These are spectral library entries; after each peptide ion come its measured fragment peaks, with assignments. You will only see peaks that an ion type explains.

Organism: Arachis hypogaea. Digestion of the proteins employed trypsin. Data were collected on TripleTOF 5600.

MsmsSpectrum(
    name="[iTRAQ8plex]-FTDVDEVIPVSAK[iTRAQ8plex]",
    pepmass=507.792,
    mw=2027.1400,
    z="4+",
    x=[305.205, 344.151, 451.306, 451.326, 452.294, 553.333, 609.390, 668.353, 767.405, 805.498, 882.417, 993.482, 1011.512],
    I=[68, 25, 74, 81, 74, 22, 80, 100, 22, 19, 37, 18, 24],
    label=["y3²⁺", "internal VDE", "y6-NH3²⁺", "y1", "b1", "b2", "y3", "b3", "b4", "y5", "b5", "b6-H2O", "b6"]
)
Certainty: confident